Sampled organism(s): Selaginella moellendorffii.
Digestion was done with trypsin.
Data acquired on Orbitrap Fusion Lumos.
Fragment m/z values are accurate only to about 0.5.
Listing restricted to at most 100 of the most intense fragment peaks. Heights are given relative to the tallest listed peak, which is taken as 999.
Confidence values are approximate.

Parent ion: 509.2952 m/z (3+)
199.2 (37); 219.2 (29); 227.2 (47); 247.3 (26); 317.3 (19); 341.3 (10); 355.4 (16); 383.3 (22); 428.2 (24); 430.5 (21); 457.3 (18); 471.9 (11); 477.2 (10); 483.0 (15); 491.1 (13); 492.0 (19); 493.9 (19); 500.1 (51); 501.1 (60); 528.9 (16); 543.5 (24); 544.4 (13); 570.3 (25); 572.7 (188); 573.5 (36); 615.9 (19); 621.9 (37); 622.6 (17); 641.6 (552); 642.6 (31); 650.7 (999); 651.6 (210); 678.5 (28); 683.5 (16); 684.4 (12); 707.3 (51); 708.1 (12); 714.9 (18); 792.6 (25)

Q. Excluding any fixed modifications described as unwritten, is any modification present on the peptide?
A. Nope.

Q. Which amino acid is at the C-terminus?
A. R, arginine.

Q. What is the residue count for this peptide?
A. 15 residues long.

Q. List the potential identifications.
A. IIGVSVDSNGKPALR (0.99)

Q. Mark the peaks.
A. 641.6 [y6]; 572.7 [y11^2+]; 621.9 [y12^2+]; 650.7 [y13^2+]; 707.3 [y14^2+]; 227.2 [b2]; 383.3 [b4]; 199.2 [a2]; 642.6 [y6 13C]